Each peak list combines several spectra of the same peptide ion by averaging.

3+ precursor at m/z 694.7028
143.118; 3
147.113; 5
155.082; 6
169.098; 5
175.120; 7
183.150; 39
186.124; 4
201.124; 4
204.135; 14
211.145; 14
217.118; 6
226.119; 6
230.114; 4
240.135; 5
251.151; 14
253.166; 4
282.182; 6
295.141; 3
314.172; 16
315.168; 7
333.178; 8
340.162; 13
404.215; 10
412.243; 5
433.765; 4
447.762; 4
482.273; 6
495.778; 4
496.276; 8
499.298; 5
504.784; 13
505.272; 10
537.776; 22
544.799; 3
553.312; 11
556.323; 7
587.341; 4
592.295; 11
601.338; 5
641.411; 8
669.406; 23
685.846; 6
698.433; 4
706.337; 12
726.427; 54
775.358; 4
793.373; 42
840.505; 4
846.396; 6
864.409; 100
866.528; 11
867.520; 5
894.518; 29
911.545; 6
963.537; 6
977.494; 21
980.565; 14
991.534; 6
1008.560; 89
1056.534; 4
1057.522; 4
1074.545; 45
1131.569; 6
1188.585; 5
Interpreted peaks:
y1: 147.113
internal GP: 155.082
internal PA: 169.098
internal PI-CO: 183.150
b3++: 186.124
y2: 204.135
internal PI: 211.145
internal GPA: 226.119
internal TQ: 230.114
b2-NH3: 253.166
internal PIA: 282.182
y3-H2O: 315.168
y3: 333.178
internal GPAN: 340.162
y4: 404.215
b8++: 412.243
b9++: 447.762
b4-NH3: 482.273
b10-H2O++: 495.778
b10-NH3++: 496.276
b4: 499.298
b10++: 504.784
y11++: 537.776
b11-NH3++: 544.799
b11++: 553.312
b5: 556.323
y6: 592.295
b12-NH3++: 601.338
a6: 641.411
b6: 669.406
a7: 698.433
y7: 706.337
b7: 726.427
y8-H2O: 775.358
y8: 793.373
y9-H2O: 846.396
y9: 864.409
a9: 866.528
a9 M+1: 867.520
b9: 894.518
y10: 977.494
a10: 980.565
b10-NH3: 991.534
b10: 1008.560
y11-H2O: 1056.534
y11-NH3: 1057.522
y11: 1074.545
y12: 1188.585
Putative peptide: IRTQGLGPANPIASNSTAEGK (99%)
Mods: none
Calculated monoisotopic mass: 2081.0865 Da
Cleavages seen: 17 of 20
Protein: Probable lipoprotein YiaD (yiaD, P37665)
Organism: Escherichia coli
Order not shown by the fragments: I1-T3, S16-T17

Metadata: The biological material was derived from Escherichia coli. Fragmentation type: HCD.